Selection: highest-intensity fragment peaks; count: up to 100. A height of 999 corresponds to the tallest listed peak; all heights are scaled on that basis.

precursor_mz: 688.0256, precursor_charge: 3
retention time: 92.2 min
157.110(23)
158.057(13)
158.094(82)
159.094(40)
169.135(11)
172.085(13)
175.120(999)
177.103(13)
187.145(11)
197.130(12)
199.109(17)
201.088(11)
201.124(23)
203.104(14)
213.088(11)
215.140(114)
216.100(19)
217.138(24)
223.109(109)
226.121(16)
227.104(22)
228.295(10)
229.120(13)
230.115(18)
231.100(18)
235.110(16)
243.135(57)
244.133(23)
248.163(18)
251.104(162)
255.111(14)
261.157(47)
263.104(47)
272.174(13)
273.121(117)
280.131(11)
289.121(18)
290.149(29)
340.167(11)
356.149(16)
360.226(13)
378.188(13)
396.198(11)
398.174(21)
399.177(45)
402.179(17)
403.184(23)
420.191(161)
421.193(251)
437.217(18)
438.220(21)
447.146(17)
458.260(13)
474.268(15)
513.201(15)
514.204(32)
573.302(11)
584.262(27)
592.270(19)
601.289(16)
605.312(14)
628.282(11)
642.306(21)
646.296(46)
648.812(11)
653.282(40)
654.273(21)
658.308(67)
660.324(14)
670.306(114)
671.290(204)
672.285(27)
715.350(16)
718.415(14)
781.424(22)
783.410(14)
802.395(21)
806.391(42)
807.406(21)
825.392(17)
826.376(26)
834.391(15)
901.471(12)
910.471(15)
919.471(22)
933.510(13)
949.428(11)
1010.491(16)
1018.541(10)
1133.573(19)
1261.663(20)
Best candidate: IETETNLKDVLSNMNVNK
Conf.: confident, 99%
Mass error: +6.7 ppm
Explained intensity: 18%
Cleavages seen: 10 of 17
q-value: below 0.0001
Observed mass: 2061.055 Da
Peak assignments:
m/z 215.140: a2
m/z 243.135: b2
m/z 244.133: y2-NH3
m/z 261.157: y2
m/z 360.226: y3
m/z 474.268: y4
m/z 605.312: y5
m/z 670.306: b6-H2O
m/z 671.290: b6-NH3
m/z 806.391: y7
m/z 910.471: y16++
m/z 919.471: y8
m/z 1018.541: y9
m/z 1133.573: y10
m/z 1261.663: y11

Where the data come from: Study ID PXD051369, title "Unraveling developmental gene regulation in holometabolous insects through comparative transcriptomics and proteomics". The biological source of the sample is Bombyx mori. Recorded for this sample: material: whole animal; time: egg, freshly laid (white); stage: egg. The proteins were cleaved with trypsin. Acquisition details: instrument Orbitrap Exploris 480, fragmentation HCD.